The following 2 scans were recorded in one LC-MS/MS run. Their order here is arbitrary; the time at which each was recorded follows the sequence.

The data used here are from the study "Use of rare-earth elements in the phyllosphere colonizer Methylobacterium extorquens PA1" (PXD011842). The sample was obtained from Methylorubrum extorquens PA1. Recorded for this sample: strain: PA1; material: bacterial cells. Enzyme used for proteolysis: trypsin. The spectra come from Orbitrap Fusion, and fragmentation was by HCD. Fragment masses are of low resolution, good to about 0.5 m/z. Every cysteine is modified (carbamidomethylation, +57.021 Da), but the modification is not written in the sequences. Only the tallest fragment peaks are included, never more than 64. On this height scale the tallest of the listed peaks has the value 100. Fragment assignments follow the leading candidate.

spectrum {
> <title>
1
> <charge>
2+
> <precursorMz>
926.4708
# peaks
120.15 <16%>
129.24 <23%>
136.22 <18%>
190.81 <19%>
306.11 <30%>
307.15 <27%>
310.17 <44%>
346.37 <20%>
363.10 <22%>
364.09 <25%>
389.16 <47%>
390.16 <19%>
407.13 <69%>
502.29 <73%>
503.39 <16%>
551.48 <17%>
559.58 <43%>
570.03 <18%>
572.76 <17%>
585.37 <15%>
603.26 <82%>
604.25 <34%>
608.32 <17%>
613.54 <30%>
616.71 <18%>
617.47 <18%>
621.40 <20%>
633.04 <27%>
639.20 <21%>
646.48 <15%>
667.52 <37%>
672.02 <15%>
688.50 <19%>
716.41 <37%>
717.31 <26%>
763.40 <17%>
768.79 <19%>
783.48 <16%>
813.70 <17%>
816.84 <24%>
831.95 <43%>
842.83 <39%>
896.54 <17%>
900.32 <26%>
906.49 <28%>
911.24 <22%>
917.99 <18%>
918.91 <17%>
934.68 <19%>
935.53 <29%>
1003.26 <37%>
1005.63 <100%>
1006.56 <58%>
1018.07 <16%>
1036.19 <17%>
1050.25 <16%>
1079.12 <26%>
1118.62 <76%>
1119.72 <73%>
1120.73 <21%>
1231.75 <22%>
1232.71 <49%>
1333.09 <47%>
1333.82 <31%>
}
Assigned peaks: 310.17 y2+, 551.48 y4+, 1005.63 y8+, 1118.62 y9+, 1231.75 y10+, 306.11 b2+, 407.13 b3+, 621.40 b5+, 389.16 b3-H2O+, 502.29 b4-H2O+, 603.26 b5-H2O+, 716.41 b6-H2O+, 120.15 imm. F, 136.22 imm. Y, 604.25 b5-H2O+ iso1, 1006.56 y8+ iso1
Interpretation: [Carbamyl]-FDTLTLLADHMQIYK (high)
RT (min): 106.6

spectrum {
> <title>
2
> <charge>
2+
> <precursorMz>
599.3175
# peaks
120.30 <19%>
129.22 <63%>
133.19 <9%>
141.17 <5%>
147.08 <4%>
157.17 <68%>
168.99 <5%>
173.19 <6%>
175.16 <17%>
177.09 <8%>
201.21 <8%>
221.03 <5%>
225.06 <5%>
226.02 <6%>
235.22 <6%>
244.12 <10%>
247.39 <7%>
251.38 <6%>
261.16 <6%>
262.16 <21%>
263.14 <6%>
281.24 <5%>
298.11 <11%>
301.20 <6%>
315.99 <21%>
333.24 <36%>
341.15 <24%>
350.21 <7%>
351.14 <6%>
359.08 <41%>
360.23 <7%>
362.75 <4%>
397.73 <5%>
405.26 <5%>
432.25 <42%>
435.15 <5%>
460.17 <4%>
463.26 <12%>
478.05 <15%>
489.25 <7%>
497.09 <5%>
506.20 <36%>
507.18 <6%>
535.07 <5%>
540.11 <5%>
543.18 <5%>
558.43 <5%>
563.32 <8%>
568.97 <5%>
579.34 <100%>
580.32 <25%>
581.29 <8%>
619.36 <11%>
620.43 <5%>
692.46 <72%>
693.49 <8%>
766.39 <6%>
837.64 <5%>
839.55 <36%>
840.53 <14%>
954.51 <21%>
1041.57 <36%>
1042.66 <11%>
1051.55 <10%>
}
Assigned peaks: 175.16 y1+, 262.16 y2+, 333.24 y3+, 432.25 y4+, 579.34 y5+, 692.46 y6+, 839.55 y7+, 954.51 y8+, 478.05 y8++, 1041.57 y9+, 244.12 b2+, 359.08 b3+, 506.20 b4+, 619.36 b5+, 766.39 b6+, 341.15 b3-H2O+, 489.25 b4-NH3+, 129.22 a1+, 157.17 b1+ or y1-H2O+, 120.30 imm. F, 360.23 b3+ iso1, 507.18 b4+ iso1, 580.32 y5+ iso1, 620.43 b5+ iso1, 693.49 y6+ iso1, 840.53 y7+ iso1, 1042.66 y9+ iso1
Interpretation: [Carbamyl]-LSDFLFVASR (high)
RT (min): 109.5